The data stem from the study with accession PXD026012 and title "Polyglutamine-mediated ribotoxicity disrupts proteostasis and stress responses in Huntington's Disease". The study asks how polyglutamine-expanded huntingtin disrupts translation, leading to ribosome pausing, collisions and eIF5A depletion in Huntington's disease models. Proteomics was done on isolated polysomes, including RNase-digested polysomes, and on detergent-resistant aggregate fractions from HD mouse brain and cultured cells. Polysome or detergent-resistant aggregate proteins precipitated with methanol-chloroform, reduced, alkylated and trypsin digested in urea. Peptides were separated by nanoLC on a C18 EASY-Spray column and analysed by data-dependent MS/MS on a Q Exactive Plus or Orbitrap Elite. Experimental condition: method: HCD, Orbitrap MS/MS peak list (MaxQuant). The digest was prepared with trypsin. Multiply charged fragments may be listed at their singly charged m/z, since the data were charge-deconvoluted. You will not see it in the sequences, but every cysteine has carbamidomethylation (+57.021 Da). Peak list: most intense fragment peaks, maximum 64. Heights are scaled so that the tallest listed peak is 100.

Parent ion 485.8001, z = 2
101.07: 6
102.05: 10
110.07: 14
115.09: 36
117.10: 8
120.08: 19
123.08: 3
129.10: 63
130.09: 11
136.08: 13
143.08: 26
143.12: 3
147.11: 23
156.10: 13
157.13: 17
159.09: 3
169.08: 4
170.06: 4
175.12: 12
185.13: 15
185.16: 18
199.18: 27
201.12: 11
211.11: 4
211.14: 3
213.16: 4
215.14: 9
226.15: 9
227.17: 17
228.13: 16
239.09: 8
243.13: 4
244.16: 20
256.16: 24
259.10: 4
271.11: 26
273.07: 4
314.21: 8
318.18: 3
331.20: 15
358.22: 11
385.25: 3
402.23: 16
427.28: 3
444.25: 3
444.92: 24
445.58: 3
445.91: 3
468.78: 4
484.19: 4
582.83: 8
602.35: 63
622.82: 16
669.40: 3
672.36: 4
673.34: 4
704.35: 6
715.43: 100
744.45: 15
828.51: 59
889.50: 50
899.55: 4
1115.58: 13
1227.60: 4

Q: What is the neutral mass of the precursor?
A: 969.586 Da, obtained as 2 × (m/z − 1.00728).

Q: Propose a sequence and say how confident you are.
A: AALQARRGK
Confidence: probable

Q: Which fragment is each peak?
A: [(101.07, "immonium Q"), (115.09, "a2"), (129.10, "y1-H2O"), (130.09, "y1-NH3"), (143.08, "b2"), (147.11, "y1"), (256.16, "b3"), (358.22, "y6++"), (715.43, "y6"), (828.51, "y7"), (899.55, "y8")]

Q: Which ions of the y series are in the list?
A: y1, y6, y7 and y8.

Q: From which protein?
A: Transforming protein RhoA (RHOA, P61586, Homo sapiens), residues 177 to 185; the same sequence is also encoded elsewhere (other genes: 1).